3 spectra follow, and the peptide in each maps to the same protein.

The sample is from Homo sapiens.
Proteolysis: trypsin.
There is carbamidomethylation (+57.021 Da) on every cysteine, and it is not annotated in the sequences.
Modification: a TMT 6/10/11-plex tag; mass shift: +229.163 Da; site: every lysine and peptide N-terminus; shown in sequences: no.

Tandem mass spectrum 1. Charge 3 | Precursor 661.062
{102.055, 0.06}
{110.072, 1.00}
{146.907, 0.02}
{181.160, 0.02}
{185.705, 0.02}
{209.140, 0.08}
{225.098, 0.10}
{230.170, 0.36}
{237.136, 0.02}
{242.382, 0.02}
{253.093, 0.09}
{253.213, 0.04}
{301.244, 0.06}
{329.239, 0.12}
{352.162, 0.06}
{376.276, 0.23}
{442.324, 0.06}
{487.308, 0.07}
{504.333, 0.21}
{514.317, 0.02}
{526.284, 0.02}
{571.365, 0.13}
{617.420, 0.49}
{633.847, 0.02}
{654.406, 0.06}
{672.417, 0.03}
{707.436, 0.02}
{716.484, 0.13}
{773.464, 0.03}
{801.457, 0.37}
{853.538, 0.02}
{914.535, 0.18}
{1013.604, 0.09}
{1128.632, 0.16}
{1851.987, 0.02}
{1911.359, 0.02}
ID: VLETELVDHVLQK (99%)
Annotated peaks:
{102.055, 0.06} imm(E)
{110.072, 1.00} imm(H)
{146.907, 0.02} none
{181.160, 0.02} none
{185.705, 0.02} none
{209.140, 0.08} int. HV-CO
{225.098, 0.10} int. DH-CO
{230.170, 0.36} intact tag
{237.136, 0.02} int. HV
{242.382, 0.02} none
{253.093, 0.09} int. DH
{253.213, 0.04} none
{301.244, 0.06} a1
{329.239, 0.12} b1
{352.162, 0.06} int. VDH
{376.276, 0.23} y1
{442.324, 0.06} b2
{487.308, 0.07} y2-NH3
{504.333, 0.21} y2
{514.317, 0.02} none
{526.284, 0.02} none
{571.365, 0.13} b3
{617.420, 0.49} y3
{633.847, 0.02} none
{654.406, 0.06} b4-H2O
{672.417, 0.03} b4
{707.436, 0.02} none
{716.484, 0.13} y4
{773.464, 0.03} a5
{801.457, 0.37} b5
{853.538, 0.02} y5
{914.535, 0.18} b6
{1013.604, 0.09} b7
{1128.632, 0.16} b8
{1851.987, 0.02} none
{1911.359, 0.02} none

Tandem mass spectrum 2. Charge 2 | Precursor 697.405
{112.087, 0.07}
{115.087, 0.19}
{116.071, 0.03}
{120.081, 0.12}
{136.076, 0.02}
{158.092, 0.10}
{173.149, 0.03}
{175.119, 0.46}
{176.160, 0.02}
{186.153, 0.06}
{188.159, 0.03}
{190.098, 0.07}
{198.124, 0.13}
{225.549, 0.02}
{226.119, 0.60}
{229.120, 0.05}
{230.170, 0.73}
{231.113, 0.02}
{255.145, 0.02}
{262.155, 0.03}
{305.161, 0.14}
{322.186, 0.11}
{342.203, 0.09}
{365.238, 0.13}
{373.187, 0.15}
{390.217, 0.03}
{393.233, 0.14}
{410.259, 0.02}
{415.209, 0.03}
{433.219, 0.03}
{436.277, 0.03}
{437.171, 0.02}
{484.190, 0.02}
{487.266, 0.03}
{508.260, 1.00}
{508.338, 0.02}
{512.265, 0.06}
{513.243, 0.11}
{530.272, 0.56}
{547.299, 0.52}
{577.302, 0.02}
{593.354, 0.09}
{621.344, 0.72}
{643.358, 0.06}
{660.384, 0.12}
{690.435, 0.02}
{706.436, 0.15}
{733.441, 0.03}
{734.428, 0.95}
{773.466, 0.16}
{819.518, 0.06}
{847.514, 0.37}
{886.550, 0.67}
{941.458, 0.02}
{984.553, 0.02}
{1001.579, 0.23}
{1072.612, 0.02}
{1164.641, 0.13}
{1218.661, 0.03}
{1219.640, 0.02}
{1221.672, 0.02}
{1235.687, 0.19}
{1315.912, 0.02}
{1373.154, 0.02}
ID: YDLLIPQFR (99%)
Annotated peaks:
{112.087, 0.07} imm(R-NH3)
{115.087, 0.19} none
{116.071, 0.03} none
{120.081, 0.12} imm(F)
{136.076, 0.02} imm(Y)
{158.092, 0.10} y1-NH3
{173.149, 0.03} none
{175.119, 0.46} y1
{176.160, 0.02} none
{186.153, 0.06} none
{188.159, 0.03} none
{190.098, 0.07} none
{198.124, 0.13} int. PQ-CO
{225.549, 0.02} none
{226.119, 0.60} int. PQ
{229.120, 0.05} int. DL
{230.170, 0.73} intact tag
{231.113, 0.02} none
{255.145, 0.02} none
{262.155, 0.03} none
{305.161, 0.14} y2-NH3
{322.186, 0.11} y2
{342.203, 0.09} int. DLL
{365.238, 0.13} a1
{373.187, 0.15} int. PQF
{390.217, 0.03} none
{393.233, 0.14} b1
{410.259, 0.02} none
{415.209, 0.03} none
{433.219, 0.03} y3-NH3
{436.277, 0.03} none
{437.171, 0.02} none
{484.190, 0.02} none
{487.266, 0.03} none
{508.260, 1.00} b2
{508.338, 0.02} none
{512.265, 0.06} none
{513.243, 0.11} none
{530.272, 0.56} y4-NH3
{547.299, 0.52} y4
{577.302, 0.02} none
{593.354, 0.09} a3
{621.344, 0.72} b3
{643.358, 0.06} y5-NH3
{660.384, 0.12} y5
{690.435, 0.02} none
{706.436, 0.15} a4
{733.441, 0.03} none
{734.428, 0.95} b4
{773.466, 0.16} y6
{819.518, 0.06} a5
{847.514, 0.37} b5
{886.550, 0.67} y7
{941.458, 0.02} none
{984.553, 0.02} y8-NH3
{1001.579, 0.23} y8
{1072.612, 0.02} none
{1164.641, 0.13} none
{1218.661, 0.03} none
{1219.640, 0.02} none
{1221.672, 0.02} none
{1235.687, 0.19} none
{1315.912, 0.02} none
{1373.154, 0.02} none

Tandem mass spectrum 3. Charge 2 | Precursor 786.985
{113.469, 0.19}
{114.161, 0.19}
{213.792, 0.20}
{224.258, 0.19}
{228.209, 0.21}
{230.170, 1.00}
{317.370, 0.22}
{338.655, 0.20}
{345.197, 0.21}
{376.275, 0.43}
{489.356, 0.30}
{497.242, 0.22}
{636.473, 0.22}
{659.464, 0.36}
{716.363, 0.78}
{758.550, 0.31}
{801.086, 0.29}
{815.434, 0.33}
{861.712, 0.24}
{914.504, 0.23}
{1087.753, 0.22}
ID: DLEEVVGLLK (99%)
Annotated peaks:
{113.469, 0.19} none
{114.161, 0.19} none
{213.792, 0.20} none
{224.258, 0.19} none
{228.209, 0.21} none
{230.170, 1.00} intact tag
{317.370, 0.22} none
{338.655, 0.20} none
{345.197, 0.21} b1
{376.275, 0.43} y1
{489.356, 0.30} y2
{497.242, 0.22} none
{636.473, 0.22} none
{659.464, 0.36} y4
{716.363, 0.78} b4
{758.550, 0.31} none
{801.086, 0.29} none
{815.434, 0.33} b5
{861.712, 0.24} none
{914.504, 0.23} b6
{1087.753, 0.22} none

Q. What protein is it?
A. eIF-2-alpha kinase GCN2 (EIF2AK4, Q9P2K8).